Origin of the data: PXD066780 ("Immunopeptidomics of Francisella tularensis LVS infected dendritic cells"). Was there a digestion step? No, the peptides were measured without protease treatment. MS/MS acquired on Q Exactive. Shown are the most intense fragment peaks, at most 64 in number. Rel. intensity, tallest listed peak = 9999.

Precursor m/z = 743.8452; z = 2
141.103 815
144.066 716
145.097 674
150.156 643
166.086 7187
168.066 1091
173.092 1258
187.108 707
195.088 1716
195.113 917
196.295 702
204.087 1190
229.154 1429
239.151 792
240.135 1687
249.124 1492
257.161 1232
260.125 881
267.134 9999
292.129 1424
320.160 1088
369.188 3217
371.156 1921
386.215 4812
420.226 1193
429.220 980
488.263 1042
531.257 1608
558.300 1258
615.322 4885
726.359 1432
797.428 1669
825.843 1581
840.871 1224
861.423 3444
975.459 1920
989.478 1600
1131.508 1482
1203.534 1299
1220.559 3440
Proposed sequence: KQYQGPTGDSSATF
Estimated probability: 90%
Modified residues: none
Theoretical neutral mass: 1485.6736 Da
Precursor error: +1.5 ppm
Ion assignments:
ion	m/z
int. AT-CO	145.097
y1	166.086
int. AT	173.092
b2-H2O	239.151
b2-NH3	240.135
y2-H2O	249.124
b2	257.161
int. SAT	260.125
y2	267.134
int. QY	292.129
y3-H2O	320.160
int. PTGD	371.156
b3	420.226
b4-NH3	531.257
b9	975.459
b11-H2O	1131.508
b12-NH3	1203.534
b12	1220.559